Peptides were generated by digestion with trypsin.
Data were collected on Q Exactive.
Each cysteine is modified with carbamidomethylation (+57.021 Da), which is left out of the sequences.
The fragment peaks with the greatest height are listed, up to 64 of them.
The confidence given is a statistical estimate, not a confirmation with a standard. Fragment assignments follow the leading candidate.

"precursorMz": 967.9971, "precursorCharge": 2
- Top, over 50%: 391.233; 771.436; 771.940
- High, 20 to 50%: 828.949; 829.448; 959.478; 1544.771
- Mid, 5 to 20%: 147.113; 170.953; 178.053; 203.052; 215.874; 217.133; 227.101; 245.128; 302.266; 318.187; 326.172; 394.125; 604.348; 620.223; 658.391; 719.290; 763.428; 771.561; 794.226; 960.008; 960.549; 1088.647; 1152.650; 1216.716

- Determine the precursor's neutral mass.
  1933.980 Da; that is (m/z − 1.00728) times 2.

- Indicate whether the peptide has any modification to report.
  No modifications to list.

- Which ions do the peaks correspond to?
  y1+ +K 147.11; y3+ +PF 391.23; y5+ +NV 604.35; y8+ +DIK 960.55; y9+ +K 1088.65; y10+ +Q 1216.72; y11++ +V 658.39; y13++ +PE 771.44; y14++ +D 828.95; b3+ +YDD 394.13; b5+ +PE 620.22; b6+ +V 719.29; b13+ 1544.77; prec-NH3++ 959.48; int(PF-CO) 217.13; int(PE) 227.10; int(PF) 245.13; int(PEV) 326.17; y13++ M+1 771.94; y14++ M+1 829.45

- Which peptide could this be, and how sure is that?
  {"YDDPEVQKDIKNVPFK": "confident"}

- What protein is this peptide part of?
  Stress-70 protein, mitochondrial (HSPA9, P38646, Homo sapiens), residues 128 to 143.

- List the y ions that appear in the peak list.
  y1, y3, y5, y8, y9, y10, y11, y13 and y14.